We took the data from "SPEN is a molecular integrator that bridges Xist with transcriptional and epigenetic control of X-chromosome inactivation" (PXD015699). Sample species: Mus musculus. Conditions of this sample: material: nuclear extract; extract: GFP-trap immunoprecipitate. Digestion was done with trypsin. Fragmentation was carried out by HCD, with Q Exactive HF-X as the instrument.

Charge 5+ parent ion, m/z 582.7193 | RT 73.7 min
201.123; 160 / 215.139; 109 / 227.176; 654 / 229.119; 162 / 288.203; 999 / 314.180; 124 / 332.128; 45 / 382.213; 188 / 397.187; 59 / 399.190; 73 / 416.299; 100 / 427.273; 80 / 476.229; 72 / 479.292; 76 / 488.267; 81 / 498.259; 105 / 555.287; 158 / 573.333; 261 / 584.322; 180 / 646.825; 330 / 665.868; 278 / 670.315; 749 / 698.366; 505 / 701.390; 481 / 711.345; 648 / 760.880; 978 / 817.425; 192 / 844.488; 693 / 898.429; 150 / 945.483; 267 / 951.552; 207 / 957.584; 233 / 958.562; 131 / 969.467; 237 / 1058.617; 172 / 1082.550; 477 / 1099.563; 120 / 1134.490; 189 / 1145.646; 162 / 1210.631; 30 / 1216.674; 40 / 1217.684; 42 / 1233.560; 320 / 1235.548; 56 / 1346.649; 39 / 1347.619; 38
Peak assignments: [(416.299, "y3"), (844.488, "y7"), (957.584, "y8"), (479.292, "y8^2"), (1058.617, "y9"), (1145.646, "y10"), (573.333, "y10^2"), (1216.674, "y11"), (665.868, "y12^2"), (701.390, "y13^2"), (498.259, "b6"), (555.287, "b7"), (670.315, "b8"), (898.429, "b10"), (969.467, "b11"), (1082.550, "b12"), (1210.631, "b13"), (698.366, "b15^2"), (476.229, "b11-18^2"), (201.123, "int(VE-28)"), (215.139, "int(TL)"), (229.119, "int(VE)"), (314.180, "int(KNA)"), (1217.684, "y11+i")]
What it could be:
  KGGPSAGDVEAIKNAIANASTLAEVERLK - 0.99
Modifications: none
Matched intensity: 49%
Bond coverage: 16 of 28
From protein: U2 small nuclear ribonucleoprotein A' (Snrpa1, P57784)
Measured neutral mass: 2908.560 Da
Order taken from the database: K1-A6, V9-E10, N14-A15, A23-E26, R27-K29